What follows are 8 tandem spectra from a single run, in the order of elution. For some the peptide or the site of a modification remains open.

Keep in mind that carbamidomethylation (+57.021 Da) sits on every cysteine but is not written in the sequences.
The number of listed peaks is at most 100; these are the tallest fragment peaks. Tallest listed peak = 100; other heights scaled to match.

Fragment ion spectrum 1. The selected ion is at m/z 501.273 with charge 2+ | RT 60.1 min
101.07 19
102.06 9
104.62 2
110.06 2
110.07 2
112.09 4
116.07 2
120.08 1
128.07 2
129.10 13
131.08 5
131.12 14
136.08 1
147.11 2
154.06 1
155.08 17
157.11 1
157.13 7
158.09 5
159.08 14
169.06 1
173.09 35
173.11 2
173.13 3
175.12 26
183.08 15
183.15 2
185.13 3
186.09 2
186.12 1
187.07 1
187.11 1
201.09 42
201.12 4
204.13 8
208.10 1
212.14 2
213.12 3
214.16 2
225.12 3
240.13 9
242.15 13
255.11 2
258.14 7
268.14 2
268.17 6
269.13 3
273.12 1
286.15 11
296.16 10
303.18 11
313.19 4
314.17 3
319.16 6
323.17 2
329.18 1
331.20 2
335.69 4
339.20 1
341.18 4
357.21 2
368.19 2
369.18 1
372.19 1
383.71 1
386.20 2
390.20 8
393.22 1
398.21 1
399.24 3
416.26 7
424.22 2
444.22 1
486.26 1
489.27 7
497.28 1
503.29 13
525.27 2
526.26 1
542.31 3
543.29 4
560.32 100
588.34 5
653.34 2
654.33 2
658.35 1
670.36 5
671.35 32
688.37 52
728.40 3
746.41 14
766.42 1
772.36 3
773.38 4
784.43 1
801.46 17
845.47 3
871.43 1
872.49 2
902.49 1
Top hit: EALQGSLQR
Match confidence: firm
From protein: Beta sliding clamp (dnaN, A0ABR4RHB0)
Ions assigned:
- y1, 175.12
- y2, 303.18
- y3, 416.26
- y4, 503.29
- y5, 560.32
- y6, 688.37
- y7, 801.46
- y8, 872.49
- b2, 201.09
- b3, 314.17
- y1-H2O, 157.11
- y1-NH3, 158.09
- y2-NH3, 286.15
- y3-NH3, 399.24
- y4-NH3, 486.26
- y5-H2O, 542.31
- y5-NH3, 543.29
- y6-H2O, 670.36
- y6-NH3, 671.35
- y6-H2O^2, 335.69
- y7-NH3, 784.43
- b2-H2O, 183.08
- b3-H2O, 296.16
- b4-H2O, 424.22
- a1, 102.06
- a2, 173.09
- internal AL-CO, 157.13
- internal SL-CO, 173.13
- internal AL, 185.13
- internal QG, 186.09
- internal SL, 201.12
- internal LQ-CO, 214.16
- internal GSL-H2O, 240.13
- internal LQ, 242.15
- internal QGS-H2O, 255.11
- internal GSL, 258.14
- internal QGS, 273.12
- internal ALQ, 313.19
- internal SLQ, 329.18
- internal LQGS, 386.20
- Q immonium, 101.07
- R-NH3 immonium, 112.09

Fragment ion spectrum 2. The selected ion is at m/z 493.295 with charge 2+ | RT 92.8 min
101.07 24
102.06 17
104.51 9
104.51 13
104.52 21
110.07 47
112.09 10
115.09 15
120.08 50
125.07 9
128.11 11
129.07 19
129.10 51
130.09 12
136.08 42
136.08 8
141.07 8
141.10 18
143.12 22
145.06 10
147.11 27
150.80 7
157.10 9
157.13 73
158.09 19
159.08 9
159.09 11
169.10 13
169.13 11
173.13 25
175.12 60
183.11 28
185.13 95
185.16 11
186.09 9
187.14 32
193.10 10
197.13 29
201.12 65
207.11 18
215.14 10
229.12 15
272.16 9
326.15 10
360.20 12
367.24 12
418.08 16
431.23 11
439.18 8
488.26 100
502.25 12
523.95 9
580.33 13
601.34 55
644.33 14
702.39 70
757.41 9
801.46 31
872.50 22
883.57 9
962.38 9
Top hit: LAVTLGAGQR
Match confidence: firm
From protein: Malate synthase G (glcB, Q7WR61)
Ions assigned:
- y1, 175.12
- y3, 360.20
- y4, 431.23
- y5, 488.26
- y6, 601.34
- y7, 702.39
- y8, 801.46
- y9, 872.50
- b2, 185.13
- y1-NH3, 158.09
- b4-H2O, 367.24
- a2, 157.13
- internal GAG, 186.09
- internal AVT, 272.16
- Q immonium, 101.07
- R-NH3 immonium, 112.09

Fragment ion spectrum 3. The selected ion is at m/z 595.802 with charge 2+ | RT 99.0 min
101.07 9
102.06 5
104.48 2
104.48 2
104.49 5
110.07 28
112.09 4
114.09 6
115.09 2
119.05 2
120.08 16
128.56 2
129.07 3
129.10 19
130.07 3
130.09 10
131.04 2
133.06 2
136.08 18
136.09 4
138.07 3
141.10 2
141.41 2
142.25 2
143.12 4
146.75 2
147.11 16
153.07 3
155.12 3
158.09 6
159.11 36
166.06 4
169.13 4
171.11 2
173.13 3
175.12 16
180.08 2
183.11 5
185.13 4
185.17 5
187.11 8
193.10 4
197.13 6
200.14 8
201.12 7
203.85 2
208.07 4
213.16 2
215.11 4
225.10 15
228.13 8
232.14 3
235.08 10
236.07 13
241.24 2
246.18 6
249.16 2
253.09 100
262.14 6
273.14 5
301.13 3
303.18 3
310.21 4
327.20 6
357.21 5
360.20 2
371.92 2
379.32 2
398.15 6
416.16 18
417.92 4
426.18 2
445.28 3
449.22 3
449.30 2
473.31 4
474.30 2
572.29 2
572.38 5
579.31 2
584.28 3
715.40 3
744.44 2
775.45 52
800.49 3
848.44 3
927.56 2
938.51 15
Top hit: DHYPVLYAGR
Match confidence: firm
From protein: Glycine dehydrogenase (decarboxylating) (gcvP, Q7WP29)
Ions assigned:
- y1, 175.12
- y2, 232.14
- y3, 303.18
- y7, 775.45
- y8, 938.51
- b2, 253.09
- b3, 416.16
- y1-NH3, 158.09
- y2-NH3, 215.11
- y4-NH3, 449.22
- b2-H2O, 235.08
- b3-H2O, 398.15
- a2, 225.10
- internal AG-CO, 101.07
- internal AG, 129.07
- internal PV-CO, 169.13
- internal VL-CO, 185.17
- internal PV, 197.13
- internal VL, 213.16
- internal HY-CO, 273.14
- internal HY, 301.13
- internal PVL, 310.21
- H immonium, 110.07
- R-NH3 immonium, 112.09
- Y immonium, 136.08

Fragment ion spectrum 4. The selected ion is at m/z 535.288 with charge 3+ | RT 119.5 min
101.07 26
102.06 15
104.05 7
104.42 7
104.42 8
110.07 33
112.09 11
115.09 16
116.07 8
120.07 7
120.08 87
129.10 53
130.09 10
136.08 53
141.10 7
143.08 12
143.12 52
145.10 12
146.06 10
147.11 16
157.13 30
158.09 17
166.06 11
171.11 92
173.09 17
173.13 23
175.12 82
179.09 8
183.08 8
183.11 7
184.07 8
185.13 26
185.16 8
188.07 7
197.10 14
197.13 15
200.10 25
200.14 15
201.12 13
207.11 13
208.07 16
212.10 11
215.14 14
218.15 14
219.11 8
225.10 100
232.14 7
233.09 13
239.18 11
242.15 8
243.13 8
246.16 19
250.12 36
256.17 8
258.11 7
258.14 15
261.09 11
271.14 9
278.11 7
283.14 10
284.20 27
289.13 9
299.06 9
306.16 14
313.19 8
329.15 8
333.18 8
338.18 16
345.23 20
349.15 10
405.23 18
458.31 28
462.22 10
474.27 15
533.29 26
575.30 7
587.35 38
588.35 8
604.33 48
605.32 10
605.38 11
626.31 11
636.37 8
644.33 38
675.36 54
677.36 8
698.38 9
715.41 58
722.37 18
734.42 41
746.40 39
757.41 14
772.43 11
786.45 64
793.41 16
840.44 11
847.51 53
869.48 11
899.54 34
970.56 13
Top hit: KETVGEITAAAQVMR
Match confidence: firm
From protein: Anthranilate phosphoribosyltransferase (trpD, Q7WEK7)
Ions assigned:
- y1, 175.12
- y2, 306.16
- y3, 405.23
- y4, 533.29
- y5, 604.33
- y6, 675.36
- y6^2, 338.18
- y7, 746.40
- b2, 258.14
- b6, 644.33
- b7, 757.41
- y1-NH3, 158.09
- y2-NH3, 289.13
- b6-H2O, 626.31
- b8-H2O, 840.44
- internal AAQ, 271.14
- Q immonium, 101.07
- E immonium, 102.06
- M immonium, 104.05
- R-NH3 immonium, 112.09
Further peaks fit a co-eluting peptide: VALAQEIVAR, charge 2, m/z 535.32; its peaks: b2 171.11, y2 246.16, b3 284.20, y3 345.23, y5 587.35, y6 715.41, y7 786.45, y8 899.54, y9 970.56

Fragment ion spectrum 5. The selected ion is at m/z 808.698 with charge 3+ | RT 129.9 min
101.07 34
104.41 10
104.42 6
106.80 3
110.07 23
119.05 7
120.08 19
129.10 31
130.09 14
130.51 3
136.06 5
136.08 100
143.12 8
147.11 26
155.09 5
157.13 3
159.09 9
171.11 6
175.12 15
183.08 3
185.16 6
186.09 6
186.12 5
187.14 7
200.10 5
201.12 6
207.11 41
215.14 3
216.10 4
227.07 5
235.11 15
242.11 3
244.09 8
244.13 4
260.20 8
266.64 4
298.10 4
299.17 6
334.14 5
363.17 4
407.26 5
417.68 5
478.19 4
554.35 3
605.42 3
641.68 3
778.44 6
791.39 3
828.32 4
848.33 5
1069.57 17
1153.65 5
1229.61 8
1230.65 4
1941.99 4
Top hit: YAQDGSYSWHCPGHSGGVAFLK
Match confidence: good
From protein: Orn/Lys/Arg decarboxylase, major domain protein (L490_0597, A0ABR4RLS0)
Ions assigned:
- y1, 147.11
- y2, 260.20
- y3, 407.26
- y8, 778.44
- y11, 1069.57
- y12, 1229.61
- b2, 235.11
- b3, 363.17
- b4, 478.19
- y1-H2O, 129.10
- y1-NH3, 130.09
- a2, 207.11
- internal VA-CO, 143.12
- internal VA, 171.11
- internal AQ, 200.10
- internal QD-CO, 216.10
- internal QD, 244.09
- internal HC, 298.10
- Q immonium, 101.07
- H immonium, 110.07
- F immonium, 120.08
- Y immonium, 136.08
- W immonium, 159.09

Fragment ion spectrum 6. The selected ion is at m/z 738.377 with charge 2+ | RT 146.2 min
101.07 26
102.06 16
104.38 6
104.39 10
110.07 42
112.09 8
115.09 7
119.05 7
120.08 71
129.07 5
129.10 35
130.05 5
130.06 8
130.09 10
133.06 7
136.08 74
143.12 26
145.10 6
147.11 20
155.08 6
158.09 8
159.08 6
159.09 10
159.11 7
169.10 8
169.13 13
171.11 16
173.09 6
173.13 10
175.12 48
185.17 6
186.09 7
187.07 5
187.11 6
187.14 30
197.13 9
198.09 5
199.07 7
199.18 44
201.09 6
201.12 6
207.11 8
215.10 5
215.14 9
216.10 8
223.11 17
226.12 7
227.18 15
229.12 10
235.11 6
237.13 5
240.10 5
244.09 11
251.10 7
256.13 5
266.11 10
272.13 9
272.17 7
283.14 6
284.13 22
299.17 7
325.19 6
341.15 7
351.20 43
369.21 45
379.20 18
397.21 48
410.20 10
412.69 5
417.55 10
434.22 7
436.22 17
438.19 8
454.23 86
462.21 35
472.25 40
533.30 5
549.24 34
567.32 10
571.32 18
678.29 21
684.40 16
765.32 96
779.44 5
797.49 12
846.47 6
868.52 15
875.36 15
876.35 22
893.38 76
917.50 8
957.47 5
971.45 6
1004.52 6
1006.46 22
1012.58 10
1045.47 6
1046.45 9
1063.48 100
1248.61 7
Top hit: FSDNGSALLVPAER
Match confidence: good
From protein: Flagellar M-ring protein (fliF, A0ABR4RGE0)
Ions assigned:
- y1, 175.12
- y4, 472.25
- y5, 571.32
- y6, 684.40
- y7, 797.49
- y8, 868.52
- y10, 1012.58
- b2, 235.11
- y1-NH3, 158.09
- a2, 207.11
- E immonium, 102.06
- R-NH3 immonium, 112.09
- F immonium, 120.08

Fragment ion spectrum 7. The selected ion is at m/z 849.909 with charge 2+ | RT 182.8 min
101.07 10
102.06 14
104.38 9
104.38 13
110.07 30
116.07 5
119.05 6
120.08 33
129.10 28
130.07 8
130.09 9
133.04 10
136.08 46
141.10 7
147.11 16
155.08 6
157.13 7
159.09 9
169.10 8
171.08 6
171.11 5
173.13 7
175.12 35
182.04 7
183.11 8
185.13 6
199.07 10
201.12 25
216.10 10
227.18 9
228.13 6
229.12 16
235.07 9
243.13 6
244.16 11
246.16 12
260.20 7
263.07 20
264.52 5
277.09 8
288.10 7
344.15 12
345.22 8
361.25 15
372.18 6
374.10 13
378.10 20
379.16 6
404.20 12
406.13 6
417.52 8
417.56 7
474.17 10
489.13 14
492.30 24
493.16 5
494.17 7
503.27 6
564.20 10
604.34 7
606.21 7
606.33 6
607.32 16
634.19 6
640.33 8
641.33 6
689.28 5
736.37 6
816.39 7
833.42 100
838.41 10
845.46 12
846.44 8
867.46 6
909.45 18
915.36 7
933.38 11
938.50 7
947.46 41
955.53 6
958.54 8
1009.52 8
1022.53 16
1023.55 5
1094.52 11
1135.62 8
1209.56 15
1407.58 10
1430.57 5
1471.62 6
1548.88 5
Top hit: ASM[Oxidation]EELLASM[Oxidation]GWTLK
Match confidence: fair
Other candidates: ASM[Oxidation]EELLSSMGWTLK (speculative)
Ions assigned, taking the likeliest candidate:
- y1, 147.11
- y2, 260.20
- y3, 361.25
- y5, 604.34
- y7, 838.41
- y8, 909.45
- y9, 1022.53
- y10, 1135.62
- b5, 564.20
- y1-H2O, 129.10
- y1-NH3, 130.09
- y9-CH4SO, 958.54
- b3-H2O, 288.10
- E immonium, 102.06
- W immonium, 159.09
Further peaks fit a co-eluting peptide: VEDM[Oxidation]DFNPEDFVAR, charge 2, m/z 850.37; its peaks: y1 175.12, b2 229.12, y2 246.16, b3 344.15, y3 345.22, b5 606.21, y5 607.32, y6 736.37, y7 833.42, y8 947.46, y9 1094.52, y10 1209.56, y12 1471.62

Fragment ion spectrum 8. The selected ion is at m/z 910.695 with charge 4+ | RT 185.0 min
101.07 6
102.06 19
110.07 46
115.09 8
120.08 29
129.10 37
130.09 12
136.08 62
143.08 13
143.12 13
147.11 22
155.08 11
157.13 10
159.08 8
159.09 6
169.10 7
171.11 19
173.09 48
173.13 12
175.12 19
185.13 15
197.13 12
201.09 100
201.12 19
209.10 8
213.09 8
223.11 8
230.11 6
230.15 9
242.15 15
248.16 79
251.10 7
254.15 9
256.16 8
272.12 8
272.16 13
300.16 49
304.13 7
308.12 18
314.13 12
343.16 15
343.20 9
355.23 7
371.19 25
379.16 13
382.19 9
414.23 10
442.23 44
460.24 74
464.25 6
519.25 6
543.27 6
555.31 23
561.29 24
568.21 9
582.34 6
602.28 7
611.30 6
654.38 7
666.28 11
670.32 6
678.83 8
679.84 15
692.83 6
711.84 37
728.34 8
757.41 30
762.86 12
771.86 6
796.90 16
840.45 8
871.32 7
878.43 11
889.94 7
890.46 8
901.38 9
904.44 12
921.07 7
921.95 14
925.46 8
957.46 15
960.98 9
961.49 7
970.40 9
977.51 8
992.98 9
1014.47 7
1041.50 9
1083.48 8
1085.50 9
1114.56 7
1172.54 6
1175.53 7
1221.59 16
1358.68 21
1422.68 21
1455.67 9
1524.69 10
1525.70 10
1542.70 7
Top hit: AEVAAIVSNHNDYASLAASYGIPFHHM[Oxidation]PVTPDTK
Match confidence: firm
From protein: Formyltetrahydrofolate deformylase (purU_2, A0ABR4RAR7)
Ions assigned:
- y1, 147.11
- y2, 248.16
- y4, 460.24
- y5, 561.29
- y7, 757.41
- y8, 904.44
- y9, 1041.50
- y12, 1422.68
- y12^2, 711.84
- y14^2, 796.90
- y15^2, 878.43
- y16^2, 921.95
- y17^2, 957.46
- y18^2, 992.98
- b2, 201.09
- b3, 300.16
- b4, 371.19
- b5, 442.23
- b6, 555.31
- b7, 654.38
- b12, 1221.59
- b12^2, 611.30
- b13^2, 692.83
- b14, 1455.67
- b14^2, 728.34
- b15, 1542.70
- b15^2, 771.86
- y1-H2O, 129.10
- y1-NH3, 130.09
- y2-H2O, 230.15
- y5-H2O, 543.27
- y8-CH4SO, 840.45
- y9-CH4SO, 977.51
- y10-CH4SO, 1114.56
- y12-CH4SO, 1358.68
- y12-CH4SO^2, 679.84
- y16-CH4SO^2, 889.94
- y17-CH4SO^2, 925.46
- y18-CH4SO^2, 960.98
- b15-H2O, 1524.69
- b15-NH3, 1525.70
- b15-H2O^2, 762.86
- a2, 173.09
- a3, 272.16
- a4, 343.20
- a5, 414.23
- internal AA-CO, 115.09
- internal AA, 143.08
- internal VA-CO, 143.12
- internal AI-CO, 157.13
- internal AS, 159.08
- internal VA, 171.11
- internal SL-CO, 173.13
- internal AI, 185.13
- internal PV, 197.13
- internal SL, 201.12
- internal PD, 213.09
- internal SY-CO, 223.11
- internal AAS, 230.11
- internal VAA, 242.15
- internal SY, 251.10
- internal AAI, 256.16
- internal SYG, 308.12
- internal TPD, 314.13
- internal VAAI, 355.23
- internal ASYG, 379.16
- internal PFH, 382.19
- internal PFHHM[Oxidation], 666.28
- E immonium, 102.06
- H immonium, 110.07
- F immonium, 120.08
- Y immonium, 136.08

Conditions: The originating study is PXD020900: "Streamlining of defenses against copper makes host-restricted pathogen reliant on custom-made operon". The sample was taken from Bordetella bronchiseptica. The sample: material: cells; medium: Stainer-Scholte medium. The protein sample was treated with trypsin for digestion. Instrument of acquisition: Q Exactive.